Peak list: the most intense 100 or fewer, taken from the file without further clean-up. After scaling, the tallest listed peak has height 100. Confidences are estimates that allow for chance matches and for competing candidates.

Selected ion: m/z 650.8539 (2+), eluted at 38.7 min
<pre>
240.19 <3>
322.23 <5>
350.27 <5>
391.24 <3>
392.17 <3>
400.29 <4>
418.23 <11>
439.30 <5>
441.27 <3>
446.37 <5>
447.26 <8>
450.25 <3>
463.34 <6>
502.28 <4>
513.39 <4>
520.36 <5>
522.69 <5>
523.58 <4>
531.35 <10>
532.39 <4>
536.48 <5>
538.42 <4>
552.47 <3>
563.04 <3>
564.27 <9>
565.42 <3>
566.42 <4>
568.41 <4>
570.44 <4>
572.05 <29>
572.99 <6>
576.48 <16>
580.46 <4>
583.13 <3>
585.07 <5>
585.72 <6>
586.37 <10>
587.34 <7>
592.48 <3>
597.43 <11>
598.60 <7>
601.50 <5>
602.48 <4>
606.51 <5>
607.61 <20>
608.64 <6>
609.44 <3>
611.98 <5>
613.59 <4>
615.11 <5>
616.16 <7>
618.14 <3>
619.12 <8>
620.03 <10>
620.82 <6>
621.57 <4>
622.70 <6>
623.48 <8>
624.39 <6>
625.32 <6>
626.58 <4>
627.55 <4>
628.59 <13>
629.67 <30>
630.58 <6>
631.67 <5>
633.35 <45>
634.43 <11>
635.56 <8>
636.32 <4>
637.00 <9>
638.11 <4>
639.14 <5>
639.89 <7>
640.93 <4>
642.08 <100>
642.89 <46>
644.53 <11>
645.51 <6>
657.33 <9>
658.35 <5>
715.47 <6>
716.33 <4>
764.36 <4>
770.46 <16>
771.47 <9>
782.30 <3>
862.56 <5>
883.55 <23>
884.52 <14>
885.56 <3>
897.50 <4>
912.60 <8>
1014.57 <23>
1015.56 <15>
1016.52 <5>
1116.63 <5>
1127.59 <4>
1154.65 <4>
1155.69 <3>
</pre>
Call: SAKMLLAFYEK
Reliability: 0.99
Modified residues: none
Chemical formula: C61H97N13O16S
Precursor error: +2.7 ppm
Share of listed intensity explained: 39%
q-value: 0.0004
Observed mass: 1299.693 Da
Fragment assignments: y3 439.30; y4 586.37; y5 657.33; y6 770.46; y7 883.55; y8 1014.57; y9++ 572.05; y10++ 607.61; b4 418.23; b5 531.35; b6 644.53; b7 715.47; b8 862.56; b10 1154.65; b4-H2O 400.29; precursor-H2O++ 642.08; b5 isotope 532.39; b6 isotope 645.51; y6 isotope 771.47; y7 isotope 884.52; y8 isotope 1015.56; b10 isotope 1155.69

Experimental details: Experimental condition: run type: standard; material: synthetic tryptic peptide pool. Note that the data were acquired on Orbitrap Fusion ETD with CID fragmentation. Expect fragment mass errors of up to 0.5 m/z. The sample consists of synthetic peptides.